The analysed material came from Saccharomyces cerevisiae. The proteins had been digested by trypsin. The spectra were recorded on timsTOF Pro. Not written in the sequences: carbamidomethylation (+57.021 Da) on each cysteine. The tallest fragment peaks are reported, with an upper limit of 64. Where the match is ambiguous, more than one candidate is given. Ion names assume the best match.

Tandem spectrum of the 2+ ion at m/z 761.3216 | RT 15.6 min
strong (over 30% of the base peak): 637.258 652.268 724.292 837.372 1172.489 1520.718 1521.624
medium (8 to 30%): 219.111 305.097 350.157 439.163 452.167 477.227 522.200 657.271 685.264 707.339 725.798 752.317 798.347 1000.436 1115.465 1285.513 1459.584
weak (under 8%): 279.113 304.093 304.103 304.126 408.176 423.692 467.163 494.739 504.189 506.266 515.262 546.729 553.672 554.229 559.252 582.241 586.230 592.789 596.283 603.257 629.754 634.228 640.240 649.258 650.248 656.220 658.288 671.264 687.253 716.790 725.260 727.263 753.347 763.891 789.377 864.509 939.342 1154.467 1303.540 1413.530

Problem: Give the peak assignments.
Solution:
724.292  y6
1521.624  prec
652.268  y11++
837.372  y7
637.258  y5
1172.489  y10
685.264  b6
477.227  y4
219.111  b2
522.200  b5
1115.465  y9
798.347  b7
1000.436  y8
1285.513  y11-H2O
350.157  b3
657.271  a6
752.317  prec-H2O++
725.798  y12++
1303.540  y11
504.189  b5-H2O
716.790  y12-H2O++
1154.467  y10-H2O
279.113  int FM
304.093  int MGD

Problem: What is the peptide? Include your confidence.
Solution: AFMGDYLSCNESK
Probability correct: 0.99
Other candidates: none in contention

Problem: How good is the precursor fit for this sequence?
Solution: Against the calculated m/z of 761.3211, the error is +0.7 ppm.